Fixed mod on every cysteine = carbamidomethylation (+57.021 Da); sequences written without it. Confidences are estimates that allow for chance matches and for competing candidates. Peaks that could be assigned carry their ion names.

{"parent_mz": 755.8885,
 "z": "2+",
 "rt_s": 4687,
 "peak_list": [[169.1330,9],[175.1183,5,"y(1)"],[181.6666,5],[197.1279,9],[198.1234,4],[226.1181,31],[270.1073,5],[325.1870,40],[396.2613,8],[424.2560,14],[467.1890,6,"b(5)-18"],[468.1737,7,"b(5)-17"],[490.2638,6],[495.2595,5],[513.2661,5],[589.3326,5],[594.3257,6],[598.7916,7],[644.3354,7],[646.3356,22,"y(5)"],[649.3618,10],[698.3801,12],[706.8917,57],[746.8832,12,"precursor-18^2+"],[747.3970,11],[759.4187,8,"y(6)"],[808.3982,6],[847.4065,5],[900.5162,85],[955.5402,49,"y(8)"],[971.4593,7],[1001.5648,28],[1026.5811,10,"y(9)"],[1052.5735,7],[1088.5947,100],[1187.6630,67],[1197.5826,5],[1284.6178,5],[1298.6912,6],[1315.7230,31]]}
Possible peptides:
  QSGPDAPVLPTLCR (0.90)
Theoretical neutral mass: 1509.7610 Da; Matched intensity: 16%; Protein's organism: Mycobacterium tuberculosis; Order not fixed by the main ion series: Q1-D5, P7-V8, P10-C13
Another precursor seems to contribute: VPQVSTPTLVEVSR, 2+, precursor 756.43. Ions: 197.1279 is b(2), 325.1870 is b(3), 424.2560 is b(4), 490.2638 is y(4), 589.3326 is y(5), 900.5162 is y(8), 1001.5648 is y(9), 1088.5947 is y(10), 1187.6630 is y(11), 1315.7230 is y(12)

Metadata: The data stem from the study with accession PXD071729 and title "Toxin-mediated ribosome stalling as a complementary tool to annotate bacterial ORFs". The sample was taken from Mycobacterium tuberculosis H37Rv. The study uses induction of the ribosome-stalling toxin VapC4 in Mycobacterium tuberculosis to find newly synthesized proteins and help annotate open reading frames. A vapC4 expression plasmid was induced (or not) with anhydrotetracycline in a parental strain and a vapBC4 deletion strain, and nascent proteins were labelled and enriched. The sample was digested using trypsin. MS instrument: Orbitrap Eclipse.